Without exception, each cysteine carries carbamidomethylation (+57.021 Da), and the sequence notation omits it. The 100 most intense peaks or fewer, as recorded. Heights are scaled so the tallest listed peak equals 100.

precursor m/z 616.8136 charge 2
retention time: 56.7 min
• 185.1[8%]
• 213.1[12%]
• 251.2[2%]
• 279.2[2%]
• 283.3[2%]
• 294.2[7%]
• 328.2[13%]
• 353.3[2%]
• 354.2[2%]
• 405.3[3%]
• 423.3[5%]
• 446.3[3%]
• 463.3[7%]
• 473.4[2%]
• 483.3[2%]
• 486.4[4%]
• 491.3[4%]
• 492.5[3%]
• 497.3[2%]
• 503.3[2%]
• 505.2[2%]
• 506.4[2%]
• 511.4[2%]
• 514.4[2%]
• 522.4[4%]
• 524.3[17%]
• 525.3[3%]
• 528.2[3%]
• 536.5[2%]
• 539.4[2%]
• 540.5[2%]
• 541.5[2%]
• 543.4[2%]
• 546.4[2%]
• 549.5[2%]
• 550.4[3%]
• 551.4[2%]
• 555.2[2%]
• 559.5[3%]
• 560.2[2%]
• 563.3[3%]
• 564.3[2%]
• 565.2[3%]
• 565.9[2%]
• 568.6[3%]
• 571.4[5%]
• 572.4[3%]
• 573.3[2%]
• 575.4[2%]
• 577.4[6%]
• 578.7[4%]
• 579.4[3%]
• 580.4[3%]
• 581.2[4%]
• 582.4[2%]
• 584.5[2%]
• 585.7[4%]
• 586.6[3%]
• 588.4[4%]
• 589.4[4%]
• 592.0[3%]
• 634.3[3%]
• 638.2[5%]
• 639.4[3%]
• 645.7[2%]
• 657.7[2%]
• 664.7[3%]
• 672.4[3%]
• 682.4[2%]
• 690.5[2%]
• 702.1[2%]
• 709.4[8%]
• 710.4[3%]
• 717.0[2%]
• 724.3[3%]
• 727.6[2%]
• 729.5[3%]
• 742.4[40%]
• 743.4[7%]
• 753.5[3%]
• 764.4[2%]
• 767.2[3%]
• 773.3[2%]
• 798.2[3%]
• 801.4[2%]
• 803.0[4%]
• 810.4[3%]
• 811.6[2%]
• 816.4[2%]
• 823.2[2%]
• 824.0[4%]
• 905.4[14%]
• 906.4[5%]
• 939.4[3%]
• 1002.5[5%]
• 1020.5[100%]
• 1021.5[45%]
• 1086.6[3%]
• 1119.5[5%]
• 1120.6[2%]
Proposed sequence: LVDYFATEFK (secure, 99%)
Modified residues: none
Molecular formula: C60H85N11O17
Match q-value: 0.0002
Protein: Glucose-regulated protein 78 (TCDM_01248, V5BZ53)
Location: 72-81
Taxon: Trypanosoma cruzi
Assigned peaks:
mz,ion
185.1,a(2)
213.1,b(2)
294.2,y(2)
328.2,b(3)
405.3,y(3)-H2O
423.3,y(3)
463.3,a(4)
491.3,b(4)
524.3,y(4)
525.3,y(4) iso1
709.4,b(6)
710.4,b(6) iso1
724.3,y(6)-H2O
742.4,y(6)
743.4,y(6) iso1
810.4,b(7)
811.6,b(7) iso1
905.4,y(7)
906.4,y(7) iso1
939.4,b(8)
1002.5,y(8)-H2O
1020.5,y(8)
1021.5,y(8) iso1
1086.6,b(9)
1119.5,y(9)
1120.6,y(9) iso1

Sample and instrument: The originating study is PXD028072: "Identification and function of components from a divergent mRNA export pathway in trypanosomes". Sample species: Trypanosoma cruzi Dm28c. Sample conditions: strain: Dm28c; genotype: wild type. Proteins were digested with trypsin. Acquired on LTQ Orbitrap XL ETD. Fragment tolerance: 0.5 m/z.